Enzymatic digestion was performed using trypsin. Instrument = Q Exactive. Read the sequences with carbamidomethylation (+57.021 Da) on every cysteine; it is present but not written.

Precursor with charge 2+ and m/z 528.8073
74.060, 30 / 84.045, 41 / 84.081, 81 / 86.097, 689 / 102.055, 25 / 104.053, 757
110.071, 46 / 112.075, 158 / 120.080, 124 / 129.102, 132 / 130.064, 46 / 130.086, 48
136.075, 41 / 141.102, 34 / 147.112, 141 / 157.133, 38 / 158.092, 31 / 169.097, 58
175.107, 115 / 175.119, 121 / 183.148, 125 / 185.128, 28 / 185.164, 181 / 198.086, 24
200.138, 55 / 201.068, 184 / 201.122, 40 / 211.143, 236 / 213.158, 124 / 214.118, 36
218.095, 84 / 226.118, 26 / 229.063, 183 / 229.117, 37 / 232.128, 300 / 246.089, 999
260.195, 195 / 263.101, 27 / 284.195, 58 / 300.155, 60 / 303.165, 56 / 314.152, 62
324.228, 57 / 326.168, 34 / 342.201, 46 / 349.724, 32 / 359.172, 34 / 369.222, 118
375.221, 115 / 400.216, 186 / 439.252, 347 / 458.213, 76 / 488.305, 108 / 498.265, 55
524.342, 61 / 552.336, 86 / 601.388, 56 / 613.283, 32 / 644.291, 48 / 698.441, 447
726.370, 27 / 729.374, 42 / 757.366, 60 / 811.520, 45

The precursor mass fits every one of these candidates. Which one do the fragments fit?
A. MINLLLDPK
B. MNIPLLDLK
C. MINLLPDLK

Select B (MNIPLLDLK). The matched b and y ions number 4 for A, 10 for B and 6 for C.

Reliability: 99%
Peaks accounted for: [(246.09, "b2"), (104.05, "imm M"), (86.10, "imm L/I"), (698.44, "y6"), (439.25, "internal PLLD"), (211.14, "internal IP"), (260.20, "y2"), (229.06, "b2-NH3"), (147.11, "y1"), (129.10, "y1-H2O"), (183.15, "internal IP-CO"), (375.22, "y3"), (488.31, "y4"), (552.34, "internal PLLDL"), (218.10, "a2"), (84.08, "imm K-NH3"), (324.23, "internal IPL"), (601.39, "y5"), (130.09, "y1-NH3"), (342.20, "internal LLD"), (811.52, "y7"), (201.12, "internal LD-CO"), (229.12, "internal LD"), (359.17, "b3"), (349.72, "y6++")]